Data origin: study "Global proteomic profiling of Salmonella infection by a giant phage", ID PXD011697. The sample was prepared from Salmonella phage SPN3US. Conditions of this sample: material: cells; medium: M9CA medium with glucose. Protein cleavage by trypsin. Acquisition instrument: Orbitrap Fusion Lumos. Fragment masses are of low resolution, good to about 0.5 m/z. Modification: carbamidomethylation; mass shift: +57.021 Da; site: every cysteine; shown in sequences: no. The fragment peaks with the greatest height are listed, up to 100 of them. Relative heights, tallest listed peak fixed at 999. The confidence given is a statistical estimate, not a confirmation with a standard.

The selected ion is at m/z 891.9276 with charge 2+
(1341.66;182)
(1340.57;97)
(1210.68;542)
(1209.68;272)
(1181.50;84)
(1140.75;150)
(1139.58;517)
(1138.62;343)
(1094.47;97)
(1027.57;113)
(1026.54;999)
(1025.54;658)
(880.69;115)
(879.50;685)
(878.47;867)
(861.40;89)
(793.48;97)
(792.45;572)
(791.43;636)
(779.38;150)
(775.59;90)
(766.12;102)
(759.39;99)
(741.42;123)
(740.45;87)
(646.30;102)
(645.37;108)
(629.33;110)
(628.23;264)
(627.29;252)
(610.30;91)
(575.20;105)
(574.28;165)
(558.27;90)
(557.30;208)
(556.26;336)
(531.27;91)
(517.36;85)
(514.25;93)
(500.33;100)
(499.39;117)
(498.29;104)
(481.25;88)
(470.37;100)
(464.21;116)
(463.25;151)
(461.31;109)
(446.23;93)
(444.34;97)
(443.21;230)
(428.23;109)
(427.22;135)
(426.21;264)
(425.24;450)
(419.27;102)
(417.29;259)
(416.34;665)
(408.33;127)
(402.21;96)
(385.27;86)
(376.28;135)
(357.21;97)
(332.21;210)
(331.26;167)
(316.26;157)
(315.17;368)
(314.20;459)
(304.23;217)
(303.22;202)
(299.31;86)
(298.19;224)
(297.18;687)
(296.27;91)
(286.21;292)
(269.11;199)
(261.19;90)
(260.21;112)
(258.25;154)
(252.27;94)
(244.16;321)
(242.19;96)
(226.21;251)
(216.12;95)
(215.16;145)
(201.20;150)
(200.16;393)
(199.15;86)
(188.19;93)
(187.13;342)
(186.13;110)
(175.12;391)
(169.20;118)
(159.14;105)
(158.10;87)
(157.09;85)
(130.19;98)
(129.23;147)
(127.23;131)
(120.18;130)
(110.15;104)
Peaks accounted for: imm F (120.18), y1-17 (158.10), y1 (175.12), b2-18 (226.21), b2 (244.16), y2-17 (286.21), b3-18 (297.18), y2 (303.22), y3 (416.34), y3 13C (417.29), b4-18 (425.24), b4 (443.21), y4-17 (514.25), y4 (531.27), b5-18 (556.26), b5 (574.28), b6-18 (627.29), b6-17 (628.23), b6-17 13C (629.33), b6 (645.37), b7-18 (740.45), y6 (791.43), y7-17 (861.40), y7 (878.47), y8 (1025.54), y9 (1138.62), y10 (1209.68), y11 (1340.57)
Proposed sequence: ENAQMALFSPYDIQR, probability 0.99
Elemental formula: C78H119N21O25S | Calculated monoisotopic mass: 1781.8407 Da | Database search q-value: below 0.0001 | Measured neutral mass: 1781.841 Da | Order not shown by the fragments: E1-N2, A3-Q4, P10-Y11